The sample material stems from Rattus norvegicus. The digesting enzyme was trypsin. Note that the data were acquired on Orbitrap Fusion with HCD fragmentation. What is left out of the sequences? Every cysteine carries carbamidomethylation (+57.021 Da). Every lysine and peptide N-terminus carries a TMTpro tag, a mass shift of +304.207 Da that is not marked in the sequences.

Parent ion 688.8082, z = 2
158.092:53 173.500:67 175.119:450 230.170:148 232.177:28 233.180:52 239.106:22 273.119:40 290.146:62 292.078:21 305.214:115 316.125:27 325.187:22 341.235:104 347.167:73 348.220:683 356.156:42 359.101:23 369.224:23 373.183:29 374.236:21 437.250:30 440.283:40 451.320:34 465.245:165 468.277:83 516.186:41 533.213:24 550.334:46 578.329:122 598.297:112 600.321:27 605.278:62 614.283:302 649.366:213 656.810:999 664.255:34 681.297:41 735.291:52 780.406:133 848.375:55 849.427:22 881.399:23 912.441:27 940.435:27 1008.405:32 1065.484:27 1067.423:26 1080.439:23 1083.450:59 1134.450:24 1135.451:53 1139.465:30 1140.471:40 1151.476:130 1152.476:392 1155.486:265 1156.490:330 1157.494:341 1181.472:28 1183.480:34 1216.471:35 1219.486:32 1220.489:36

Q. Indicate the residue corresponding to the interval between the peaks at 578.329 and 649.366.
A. Measured gap 71.037 versus residue mass 71.037: a match to alanine (A).

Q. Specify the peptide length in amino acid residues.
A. Residues: 8.

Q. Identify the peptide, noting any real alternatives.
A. CIAMCM[Oxidation]DR [secure, 98%]

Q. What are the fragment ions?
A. y1-NH3 at 158.092 | y1 at 175.119 | y2-NH3 at 273.119 | y2 at 290.146 | whole tag at 305.214 | y3-CH4SO at 373.183 | a1 at 437.250 | b1 at 465.245 | y4-CH4SO at 533.213 | a2 at 550.334 | b2 at 578.329 | b3 at 649.366 | prec-CH4SO++ at 656.810 | y5-CH4SO at 664.255 | y6-CH4SO at 735.291 | b4 at 780.406 | y7-CH4SO at 848.375 | a5 at 912.441 | b5 at 940.435

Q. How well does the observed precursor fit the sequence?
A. The computed m/z is 688.8093; the error is therefore -1.7 ppm.

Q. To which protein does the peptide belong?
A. Mitochondrial import inner membrane translocase subunit Tim13 (Timm13, P62076), residues 65 to 72.

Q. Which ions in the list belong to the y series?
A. y1 and y2.

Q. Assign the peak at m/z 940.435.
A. The signal at m/z 940.435 corresponds to b5, namely the first 5 residues (CIAMC), charge 1+.